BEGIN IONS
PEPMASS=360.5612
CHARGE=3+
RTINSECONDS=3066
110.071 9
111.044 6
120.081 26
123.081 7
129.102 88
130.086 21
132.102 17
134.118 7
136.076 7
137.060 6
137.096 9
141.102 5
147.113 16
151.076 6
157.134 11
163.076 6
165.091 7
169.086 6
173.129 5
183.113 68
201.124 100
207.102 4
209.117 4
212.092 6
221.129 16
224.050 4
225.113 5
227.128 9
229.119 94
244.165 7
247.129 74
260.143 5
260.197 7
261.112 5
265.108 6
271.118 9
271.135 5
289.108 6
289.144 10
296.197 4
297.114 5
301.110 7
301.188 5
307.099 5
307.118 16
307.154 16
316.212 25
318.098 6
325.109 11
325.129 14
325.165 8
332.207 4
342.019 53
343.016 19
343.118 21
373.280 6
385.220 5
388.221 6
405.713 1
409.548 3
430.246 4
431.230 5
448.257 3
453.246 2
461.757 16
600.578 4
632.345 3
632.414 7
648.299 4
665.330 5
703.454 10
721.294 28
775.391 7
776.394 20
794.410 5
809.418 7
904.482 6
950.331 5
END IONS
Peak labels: 147.113 [y1]; 260.197 [y2]; 373.280 [y3]; 632.414 [y5]; 703.454 [y6]; 448.257 [b4]; 129.102 [y1-H2O]; 130.086 [y1-NH3]; 430.246 [b4-H2O]; 431.230 [b4-NH3]; 120.081 [immonium F]
Putative peptide: KTFAMKILK (good, 90%)
PTMs: none | Monoisotopic mass: 1078.6573 Da | Share of listed intensity explained: 18% | Residues whose order the peaks leave open: K1-F3, M5-K6

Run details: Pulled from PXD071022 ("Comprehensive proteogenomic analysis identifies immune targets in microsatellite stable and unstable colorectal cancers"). Derived from Homo sapiens. The samples were not digested with a protease. Instrument | Orbitrap Ascend.